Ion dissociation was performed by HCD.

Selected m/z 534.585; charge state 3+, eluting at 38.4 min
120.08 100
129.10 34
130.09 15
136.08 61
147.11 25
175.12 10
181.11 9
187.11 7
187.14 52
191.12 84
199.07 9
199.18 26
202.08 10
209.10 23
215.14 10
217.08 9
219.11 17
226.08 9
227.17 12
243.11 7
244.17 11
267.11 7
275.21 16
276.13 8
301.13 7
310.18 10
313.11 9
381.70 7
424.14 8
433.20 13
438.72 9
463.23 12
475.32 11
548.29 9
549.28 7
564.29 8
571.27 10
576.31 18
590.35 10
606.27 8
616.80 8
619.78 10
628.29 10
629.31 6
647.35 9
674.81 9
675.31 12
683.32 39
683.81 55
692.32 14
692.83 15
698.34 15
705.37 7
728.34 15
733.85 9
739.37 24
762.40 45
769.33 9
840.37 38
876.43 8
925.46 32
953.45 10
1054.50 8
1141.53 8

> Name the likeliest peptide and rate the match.
1. AFQNSEYGDDSIKK, 99%

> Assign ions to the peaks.
imm. F 120.08
y_1-H2O 129.10
y_1-NH3 130.09
imm. Y 136.08
y_1 147.11
a_2 191.12
internal SE-H2O 199.07
internal NS 202.08
internal SE 217.08
b_2 219.11
internal QN 243.11
y_2 275.21
internal FQ 276.13
y_7^2+ 381.70
y_8^2+ 463.23
y_4 475.32
y_10^2+ 571.27
y_5 590.35
y_11-NH3^2+ 619.78
y_11^2+ 628.29
y_12-H2O^2+ 683.32
y_12-NH3^2+ 683.81
y_12^2+ 692.32
y_12^2+ iso1 692.83
y_6 705.37
y_7 762.40
y_8 925.46
y_9 1054.50
y_10 1141.53

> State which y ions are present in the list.
y1, y2, y4, y5, y6, y7, y8, y9, y10, y11 and y12.

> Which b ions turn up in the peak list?
b2.